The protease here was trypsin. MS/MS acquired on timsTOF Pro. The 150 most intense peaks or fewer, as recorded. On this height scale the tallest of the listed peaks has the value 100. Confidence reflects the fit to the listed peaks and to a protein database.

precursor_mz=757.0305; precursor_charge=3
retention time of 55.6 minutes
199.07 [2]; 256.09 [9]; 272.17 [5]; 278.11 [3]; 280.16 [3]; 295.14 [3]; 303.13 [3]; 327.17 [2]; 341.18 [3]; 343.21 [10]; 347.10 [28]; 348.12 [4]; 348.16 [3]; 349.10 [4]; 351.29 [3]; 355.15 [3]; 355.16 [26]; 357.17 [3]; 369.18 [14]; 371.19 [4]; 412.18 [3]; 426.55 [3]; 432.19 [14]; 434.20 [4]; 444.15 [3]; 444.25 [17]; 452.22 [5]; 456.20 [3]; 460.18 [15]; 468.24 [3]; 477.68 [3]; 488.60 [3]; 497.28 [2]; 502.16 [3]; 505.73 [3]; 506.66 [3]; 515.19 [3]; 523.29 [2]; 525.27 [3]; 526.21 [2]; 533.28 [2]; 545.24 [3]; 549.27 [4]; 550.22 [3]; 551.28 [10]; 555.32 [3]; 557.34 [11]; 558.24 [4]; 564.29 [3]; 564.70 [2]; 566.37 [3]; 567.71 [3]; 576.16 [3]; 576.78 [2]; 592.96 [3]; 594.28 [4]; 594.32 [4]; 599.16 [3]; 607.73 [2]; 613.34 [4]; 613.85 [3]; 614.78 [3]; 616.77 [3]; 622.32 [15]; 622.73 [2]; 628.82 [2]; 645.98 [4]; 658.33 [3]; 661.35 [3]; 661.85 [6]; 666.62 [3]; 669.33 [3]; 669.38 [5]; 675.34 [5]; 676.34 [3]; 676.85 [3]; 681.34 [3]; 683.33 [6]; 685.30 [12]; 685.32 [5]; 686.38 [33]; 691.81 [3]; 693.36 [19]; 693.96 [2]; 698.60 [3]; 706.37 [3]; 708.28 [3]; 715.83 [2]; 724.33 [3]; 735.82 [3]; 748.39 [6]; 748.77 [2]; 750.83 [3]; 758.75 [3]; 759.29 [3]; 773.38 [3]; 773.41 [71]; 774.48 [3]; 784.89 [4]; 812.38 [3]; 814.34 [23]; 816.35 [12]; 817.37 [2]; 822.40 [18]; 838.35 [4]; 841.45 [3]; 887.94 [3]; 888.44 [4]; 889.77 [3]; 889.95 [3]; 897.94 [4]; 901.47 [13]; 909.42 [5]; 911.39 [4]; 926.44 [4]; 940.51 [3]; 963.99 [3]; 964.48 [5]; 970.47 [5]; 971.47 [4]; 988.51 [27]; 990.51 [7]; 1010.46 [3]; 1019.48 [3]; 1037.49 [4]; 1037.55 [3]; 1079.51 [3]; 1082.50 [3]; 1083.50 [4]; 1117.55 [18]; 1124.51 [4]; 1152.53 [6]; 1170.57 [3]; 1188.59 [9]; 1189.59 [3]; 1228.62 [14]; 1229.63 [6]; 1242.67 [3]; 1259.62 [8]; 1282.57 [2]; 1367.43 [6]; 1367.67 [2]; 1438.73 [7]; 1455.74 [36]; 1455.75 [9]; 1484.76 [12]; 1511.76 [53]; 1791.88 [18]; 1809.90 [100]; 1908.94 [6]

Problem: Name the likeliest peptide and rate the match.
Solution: GEC(cam)IPGAEPVAAESQSEITAPR - 0.99

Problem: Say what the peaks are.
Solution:
y_2 272.17
y_3 343.21
y_4 444.25
y_5 557.34
y_6 686.38
y_7 773.41
y_8 901.47
y_9 988.51
y_10 1117.55
y_11 1188.59
y_12 1259.62
y_14 1455.74
y_18 1809.90
b_3 347.10
b_4 460.18
b_7 685.30
b_8 814.34
b_9 911.39
b_10 1010.46
b_12 1152.53
y_11-H2O 1170.57
y_14-NH3 1438.73
y_18-H2O 1791.88
a_4 432.19
internal-SQS 303.13
internal-PGAE 355.16
internal-PGAEP 452.22
internal-PVAAE 468.24
internal-PGAEPV 551.28
y_11 isotope 1189.59

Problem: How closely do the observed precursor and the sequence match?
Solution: +0.2 ppm, based on a calculated m/z of 757.0304.

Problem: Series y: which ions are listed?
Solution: y2, y3, y4, y5, y6, y7, y8, y9, y10, y11, y12, y14 and y18.

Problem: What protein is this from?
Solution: Protein AMBP (AMBP, B5XD04, Salmo salar), residues 185 to 206 (shared; other genes: 1).

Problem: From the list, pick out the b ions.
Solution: b3, b4, b7, b8, b9, b10 and b12.